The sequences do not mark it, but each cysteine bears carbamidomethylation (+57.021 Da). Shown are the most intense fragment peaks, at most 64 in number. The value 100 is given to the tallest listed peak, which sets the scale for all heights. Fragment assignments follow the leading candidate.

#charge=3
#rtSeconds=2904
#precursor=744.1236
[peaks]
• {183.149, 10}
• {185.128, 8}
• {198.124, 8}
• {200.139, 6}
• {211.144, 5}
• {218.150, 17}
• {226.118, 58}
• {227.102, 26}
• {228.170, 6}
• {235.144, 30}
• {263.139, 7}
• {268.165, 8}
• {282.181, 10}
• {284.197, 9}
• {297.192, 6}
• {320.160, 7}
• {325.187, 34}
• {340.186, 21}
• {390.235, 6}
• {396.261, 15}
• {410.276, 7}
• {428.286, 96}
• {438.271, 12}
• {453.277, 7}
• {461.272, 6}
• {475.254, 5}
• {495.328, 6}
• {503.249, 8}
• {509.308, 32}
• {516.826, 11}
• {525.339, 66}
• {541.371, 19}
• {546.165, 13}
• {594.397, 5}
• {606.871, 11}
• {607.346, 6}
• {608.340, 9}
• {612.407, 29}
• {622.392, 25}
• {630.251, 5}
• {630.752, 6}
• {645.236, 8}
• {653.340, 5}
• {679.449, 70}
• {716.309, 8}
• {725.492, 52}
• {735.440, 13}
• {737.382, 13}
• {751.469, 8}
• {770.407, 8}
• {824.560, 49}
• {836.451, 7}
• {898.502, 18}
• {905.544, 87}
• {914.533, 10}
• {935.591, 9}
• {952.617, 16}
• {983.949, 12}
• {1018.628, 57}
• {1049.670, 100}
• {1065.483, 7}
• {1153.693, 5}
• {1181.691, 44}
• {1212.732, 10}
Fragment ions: 183.149 [IP-28 internal], 185.128 [b2], 198.124 [PQ-28 internal], 200.139 [y2-18], 211.144 [IP internal], 218.150 [y2], 226.118 [PQ internal], 227.102 [PE internal], 228.170 [VK internal], 268.165 [PAV internal], 282.181 [b6-17^2], 284.197 [b3], 297.192 [KPA internal], 325.187 [PQV internal], 340.186 [PEI internal], 396.261 [VKPA internal], 410.276 [y4-18], 428.286 [y4], 438.271 [PQVL internal], 453.277 [b9^2], 503.249 [PEIY internal], 509.308 [PQVLA internal], 516.826 [y10-17^2], 525.339 [y10^2], 541.371 [y5], 606.871 [y11^2], 607.346 [PAVPEI internal], 612.407 [y6], 622.392 [PQVLAI internal], 679.449 [b7], 725.492 [y7], 824.560 [y8], 905.544 [b9], 935.591 [y9-17], 952.617 [y9], 1018.628 [b10], 1049.670 [y10], 1153.693 [a11], 1181.691 [b11], 1212.732 [y11]
Proposed peptide: ALVKPAVPEIYPQVLAIPIAK
Chance of being right: 0.99
Mods: none
Formula: C108H180N24O26
Mass error: -0.5 ppm
Intensity explained: 83%
Backbone bonds with an ion: 13 of 20
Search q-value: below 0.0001
Protein match: Lon protease homolog, mitochondrial (PIM1, G0S8D7)
Location: 169-189
Organism: Chaetomium thermophilum
Stretches of unproven order: A1-L2, K4-V7, P8-E9, P18-I19, A20-K21

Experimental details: Origin (species): Thermochaetoides thermophila. Conditions of this sample: material: purified mitochondrial complex I. The protease used was trypsin. Note that the data were acquired on Orbitrap Fusion Lumos with HCD fragmentation.